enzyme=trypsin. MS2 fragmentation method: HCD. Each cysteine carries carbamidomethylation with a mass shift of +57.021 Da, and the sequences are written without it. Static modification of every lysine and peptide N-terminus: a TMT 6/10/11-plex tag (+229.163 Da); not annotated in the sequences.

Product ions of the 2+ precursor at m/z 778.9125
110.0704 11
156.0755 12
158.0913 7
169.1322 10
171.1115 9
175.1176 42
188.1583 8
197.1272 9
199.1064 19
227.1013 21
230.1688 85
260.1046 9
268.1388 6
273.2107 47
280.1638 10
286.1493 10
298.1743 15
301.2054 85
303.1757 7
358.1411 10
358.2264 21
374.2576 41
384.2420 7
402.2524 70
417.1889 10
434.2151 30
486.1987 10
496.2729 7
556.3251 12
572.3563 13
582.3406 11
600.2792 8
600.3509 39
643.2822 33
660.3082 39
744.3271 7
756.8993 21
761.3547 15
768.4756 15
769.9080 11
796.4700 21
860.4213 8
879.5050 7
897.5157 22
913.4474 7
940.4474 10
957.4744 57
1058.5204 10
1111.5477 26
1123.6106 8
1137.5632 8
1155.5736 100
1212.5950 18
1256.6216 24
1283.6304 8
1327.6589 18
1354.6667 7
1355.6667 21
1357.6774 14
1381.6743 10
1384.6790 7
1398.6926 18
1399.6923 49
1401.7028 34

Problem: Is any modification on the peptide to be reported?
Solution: Modifications to report: none.

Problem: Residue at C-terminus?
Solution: R (arginine).

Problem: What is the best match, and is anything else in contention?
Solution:
* ATPTPVTPEMQR	99%

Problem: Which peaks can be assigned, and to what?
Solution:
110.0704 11 ?
156.0755 12 ?
158.0913 7 y1-NH3+
169.1322 10 int PV-CO
171.1115 9 int TP-CO
175.1176 42 y1+
188.1583 8 ?
197.1272 9 int PV
199.1064 19 int TP
227.1013 21 int PE
230.1688 85 whole tag
260.1046 9 int MQ
268.1388 6 ?
273.2107 47 a1+
280.1638 10 int TPV-H2O
286.1493 10 y2-NH3+
298.1743 15 int TPV
301.2054 85 b1+
303.1757 7 y2+
358.1411 10 int PEM
358.2264 21 ?
374.2576 41 a2+
384.2420 7 b2-H2O+
402.2524 70 b2+
417.1889 10 y3-NH3+
434.2151 30 y3+
486.1987 10 int PEMQ
496.2729 7 int PTPVT
556.3251 12 ?
572.3563 13 a4+
582.3406 11 b4-H2O+
600.2792 8 ?
600.3509 39 b4+
643.2822 33 y5-NH3+
660.3082 39 y5+
744.3271 7 y6-NH3+
756.8993 21 ?
761.3547 15 y6+
768.4756 15 a6+
769.9080 11 prec-H2O++
796.4700 21 b6+
860.4213 8 y7+
879.5050 7 b7-H2O+
897.5157 22 b7+
913.4474 7 ?
940.4474 10 y8-NH3+
957.4744 57 y8+
1058.5204 10 y9+
1111.5477 26 ?
1123.6106 8 b9+
1137.5632 8 y10-H2O+
1155.5736 100 y10+
1212.5950 18 ?
1256.6216 24 y11+
1283.6304 8 ?
1327.6589 18 ?
1354.6667 7 ?
1355.6667 21 ?
1357.6774 14 ?
1381.6743 10 ?
1384.6790 7 ?
1398.6926 18 ?
1399.6923 49 ?
1401.7028 34 ?

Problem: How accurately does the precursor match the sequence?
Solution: The calculated value is m/z 778.9188, and the resulting error is -8.1 ppm.

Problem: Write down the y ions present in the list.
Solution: y1, y2, y3, y5, y6, y7, y8, y9, y10 and y11.

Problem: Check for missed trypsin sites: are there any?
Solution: None.

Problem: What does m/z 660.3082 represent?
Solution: That peak, m/z 660.3082, is y5+: the last 5 residues (PEMQR), charge 1+.